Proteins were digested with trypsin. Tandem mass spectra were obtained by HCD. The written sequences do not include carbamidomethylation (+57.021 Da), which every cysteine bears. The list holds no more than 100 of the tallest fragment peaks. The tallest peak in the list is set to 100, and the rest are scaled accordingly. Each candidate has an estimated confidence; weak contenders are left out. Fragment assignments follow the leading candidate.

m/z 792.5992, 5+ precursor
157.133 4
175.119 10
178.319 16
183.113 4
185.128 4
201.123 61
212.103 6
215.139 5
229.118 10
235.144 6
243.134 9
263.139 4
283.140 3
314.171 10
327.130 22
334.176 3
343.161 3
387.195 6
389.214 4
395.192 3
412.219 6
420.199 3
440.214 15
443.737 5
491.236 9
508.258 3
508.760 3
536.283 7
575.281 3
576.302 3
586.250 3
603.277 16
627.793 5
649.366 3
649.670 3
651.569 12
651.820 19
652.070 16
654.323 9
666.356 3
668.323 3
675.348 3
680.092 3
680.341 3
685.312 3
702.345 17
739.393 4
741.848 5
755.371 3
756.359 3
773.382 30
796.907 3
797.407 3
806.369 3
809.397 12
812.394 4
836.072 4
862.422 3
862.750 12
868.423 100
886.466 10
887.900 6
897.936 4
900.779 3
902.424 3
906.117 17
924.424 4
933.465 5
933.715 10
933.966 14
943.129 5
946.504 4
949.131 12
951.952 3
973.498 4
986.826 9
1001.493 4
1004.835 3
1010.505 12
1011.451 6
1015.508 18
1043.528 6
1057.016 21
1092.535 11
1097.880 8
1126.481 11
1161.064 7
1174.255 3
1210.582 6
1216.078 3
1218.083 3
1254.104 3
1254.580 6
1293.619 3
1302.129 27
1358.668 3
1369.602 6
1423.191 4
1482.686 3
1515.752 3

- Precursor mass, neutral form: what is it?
  By the relation M = (m/z − 1.00728) × 5, M is 3957.960 Da.

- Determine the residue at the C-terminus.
  The residue is arginine (R).

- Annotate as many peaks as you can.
  157.133 int AI-CO, 175.119 y1, 185.128 int AI, 201.123 a2, 212.103 int PN, 215.139 int IE-CO, 229.118 b2, 235.144 int YV-CO, 243.134 int IE, 263.139 int YV, 283.140 int PAN, 314.171 int AIE, 327.130 int PND, 334.176 int YVA, 343.161 int NDI, 389.214 y3, 412.219 a4, 420.199 int PANH, 440.214 b4, 491.236 int PANHA, 536.283 y4, 603.277 int PNDIY, 627.793 y10^2+, 649.366 y5, 668.323 b6, 685.312 y11^2+, 702.345 int PNDIYV, 741.848 y12^2+, 806.369 y13^2+, 809.397 y6, 812.394 y20^3+, 836.072 y21^3+, 868.423 y22^3+, 887.900 y14^2+, 906.117 y23^3+, 924.424 y7, 949.131 y24^3+, 951.952 y15^2+, 973.498 a9, 986.826 y25^3+, 1001.493 b9, 1010.505 y26^3+, 1011.451 y8, 1043.528 y27^3+, 1057.016 y17^2+, 1092.535 y18^2+, 1097.880 y28^3+, 1126.481 y9, 1161.064 y19^2+, 1218.083 y20^2+, 1254.580 y10, 1293.619 y22-NH3^2+, 1302.129 y22^2+, 1358.668 y23^2+, 1369.602 y11, 1423.191 y24^2+, 1482.686 y12

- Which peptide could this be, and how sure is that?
  DLPNDIYVAIEIPANHAPIKYEIDKDSDCLFVDR
Estimated confidence: confident

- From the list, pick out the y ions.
  y1, y3, y4, y5, y6, y7, y8, y9, y10, y11, y12, y13, y14, y15, y17, y18, y19, y20, y21, y22, y23, y24, y25, y26, y27 and y28.

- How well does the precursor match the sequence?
  +3.5 ppm, based on a calculated m/z of 792.5965.

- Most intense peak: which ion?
  It is y22^3+ at m/z 868.423: the last 22 residues (PANHAPIKYEIDKDSDCLFVDR), charge 3+.

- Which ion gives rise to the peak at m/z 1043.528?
  m/z 1043.528 is y27^3+: the last 27 residues (VAIEIPANHAPIKYEIDKDSDCLFVDR), charge 3+.